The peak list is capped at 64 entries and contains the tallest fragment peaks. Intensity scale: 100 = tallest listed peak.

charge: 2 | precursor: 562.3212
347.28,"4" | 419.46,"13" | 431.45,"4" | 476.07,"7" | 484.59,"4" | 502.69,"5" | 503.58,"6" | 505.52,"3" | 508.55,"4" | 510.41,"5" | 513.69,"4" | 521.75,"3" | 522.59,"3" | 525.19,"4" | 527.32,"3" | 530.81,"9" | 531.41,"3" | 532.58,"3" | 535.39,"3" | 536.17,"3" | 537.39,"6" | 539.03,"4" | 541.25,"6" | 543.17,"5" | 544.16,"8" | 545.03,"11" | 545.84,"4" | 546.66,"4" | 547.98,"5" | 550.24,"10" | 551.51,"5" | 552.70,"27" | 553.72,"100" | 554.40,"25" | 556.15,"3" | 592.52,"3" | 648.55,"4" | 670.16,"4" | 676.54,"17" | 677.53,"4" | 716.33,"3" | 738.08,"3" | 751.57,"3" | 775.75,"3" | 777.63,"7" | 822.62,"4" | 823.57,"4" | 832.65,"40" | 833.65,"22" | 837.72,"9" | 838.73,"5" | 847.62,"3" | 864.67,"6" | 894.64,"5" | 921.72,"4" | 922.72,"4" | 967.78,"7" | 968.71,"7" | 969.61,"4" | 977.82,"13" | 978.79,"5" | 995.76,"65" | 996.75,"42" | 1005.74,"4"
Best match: KYGVTVESIK, 99%
Modifications: none | Formula: C51H86N12O16 | Monoisotopic mass: 1122.6285 Da | Share of listed intensity explained: 53% | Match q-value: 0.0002 | Precursor neutral mass: 1122.628 Da | Order taken from the database: G3-V4, T5-V6
Ion assignments: 553.72 parent-H2O^2 | 995.76 y9 | 996.75 y9+i | 832.65 y8 | 833.65 y8+i | 676.54 y6 | 977.82 b9 | 777.63 b7 | 864.67 b8 | 677.53 y6+i | 648.55 b6 | 431.45 b4-NH3 | 531.41 b5-H2O | 847.62 b8-NH3

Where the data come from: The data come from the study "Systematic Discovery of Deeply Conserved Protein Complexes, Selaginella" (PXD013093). The origin of the sample is Selaginella moellendorffii. Sample conditions: run type: fraction series; material: green tissue; extract: native protein extract, size exclusion chromatography; fraction: SEC fraction 04. Protease used: trypsin. Measured on Orbitrap Fusion Lumos. The fragment scans are low resolution (about ±0.5 m/z).